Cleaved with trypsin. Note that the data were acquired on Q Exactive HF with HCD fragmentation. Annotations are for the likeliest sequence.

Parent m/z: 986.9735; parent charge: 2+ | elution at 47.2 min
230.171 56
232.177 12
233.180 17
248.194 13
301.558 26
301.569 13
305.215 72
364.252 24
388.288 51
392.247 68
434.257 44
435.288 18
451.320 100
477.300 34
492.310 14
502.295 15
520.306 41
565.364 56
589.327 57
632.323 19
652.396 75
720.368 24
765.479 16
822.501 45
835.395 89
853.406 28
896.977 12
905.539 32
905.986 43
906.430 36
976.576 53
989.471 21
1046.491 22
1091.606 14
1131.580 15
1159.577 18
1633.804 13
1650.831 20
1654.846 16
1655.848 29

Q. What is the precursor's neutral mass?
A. Taking the proton mass 1.00728 off the m/z and then multiplying by 2 gives 1971.932 Da.

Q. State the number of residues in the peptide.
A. Length: 12 residues.

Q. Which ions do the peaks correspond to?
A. y1 = 451.320 | y2 = 565.364 | y3 = 652.396 | y4 = 765.479 | y5 = 822.501 | b1 = 392.247 | b2 = 520.306 | y6-CH4SO = 905.539 | y7-CH4SO = 976.576 | y8-CH4SO = 1091.606 | b2-H2O = 502.295 | b3-H3PO4 = 589.327 | b4-H3PO4 = 720.368 | b5-H3PO4 = 835.395 | b6-H3PO4 = 906.430 | a1 = 364.252 | a2 = 492.310 | whole tag = 305.215

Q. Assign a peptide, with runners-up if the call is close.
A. [TMTpro]-SQS[Phospho]MDAM[Oxidation]GLSNK[TMTpro]
Confidence: high
Next best: n/a

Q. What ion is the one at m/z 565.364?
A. The peak at m/z 565.364 is assigned to y2, which represents the last 2 residues (NK), charge 1+.

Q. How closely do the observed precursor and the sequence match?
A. The deviation from the calculated m/z of 986.9719 is +1.6 ppm.

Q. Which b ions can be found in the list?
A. b1 and b2.